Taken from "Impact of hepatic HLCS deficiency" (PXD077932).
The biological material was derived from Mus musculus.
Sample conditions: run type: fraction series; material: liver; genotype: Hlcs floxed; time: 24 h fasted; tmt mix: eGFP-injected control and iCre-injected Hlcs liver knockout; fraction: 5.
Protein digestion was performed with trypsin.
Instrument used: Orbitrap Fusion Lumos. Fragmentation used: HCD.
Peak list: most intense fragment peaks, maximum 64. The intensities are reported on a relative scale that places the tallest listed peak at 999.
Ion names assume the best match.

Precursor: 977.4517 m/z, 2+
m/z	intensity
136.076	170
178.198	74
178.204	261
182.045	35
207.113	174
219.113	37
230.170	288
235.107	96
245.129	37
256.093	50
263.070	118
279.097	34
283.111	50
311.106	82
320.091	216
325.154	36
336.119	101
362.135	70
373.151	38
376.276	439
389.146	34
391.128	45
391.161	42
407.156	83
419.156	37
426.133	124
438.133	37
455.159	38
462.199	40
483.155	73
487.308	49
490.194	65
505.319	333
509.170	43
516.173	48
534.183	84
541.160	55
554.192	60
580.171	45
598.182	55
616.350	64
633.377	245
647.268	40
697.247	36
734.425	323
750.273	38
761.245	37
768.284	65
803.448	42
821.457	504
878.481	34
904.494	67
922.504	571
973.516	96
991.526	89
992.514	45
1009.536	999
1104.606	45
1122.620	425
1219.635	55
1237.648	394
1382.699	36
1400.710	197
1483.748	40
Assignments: 136.076 (imm(Y)); 207.113 (a2); 230.170 (intact tag); 235.107 (b2); 263.070 (int DM(ox)); 279.097 (int YD); 283.111 (int M(ox)Y-CO); 311.106 (int M(ox)Y); 320.091 (int GDM(ox)); 336.119 (int YGD); 376.276 (y1); 389.146 (b4-H2O); 407.156 (b4); 426.133 (int DM(ox)Y); 483.155 (int YGDM(ox)); 487.308 (y2-H2O); 490.194 (b5-CH4SO); 505.319 (y2); 541.160 (int DM(ox)YD); 554.192 (b5); 616.350 (y3-NH3); 633.377 (y3); 734.425 (y4); 768.284 (b7-CH4SO); 803.448 (y5-H2O); 821.457 (y5); 904.494 (y6-H2O); 922.504 (y6); 991.526 (y7-H2O); 992.514 (y7-NH3); 1009.536 (y7); 1104.606 (y8-H2O); 1122.620 (y8); 1219.635 (y9-H2O); 1237.648 (y9); 1382.699 (y10-H2O); 1400.710 (y10); 1483.748 (y11-CH4SO)
Potential peptides:
* AYGDM(ox)YDLSTSTQEK(tmt)	confident
Modifications: oxidation on M5 and a TMT 6/10/11-plex tag on K15
Mass error: +0.6 ppm
Share of listed intensity explained: 83%
Bonds covered: 12 of 14
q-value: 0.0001
Protein match: Regulator of microtubule dynamics protein 2 (Rmdn2, Q8BSE0)
Neutral mass: 1952.889 Da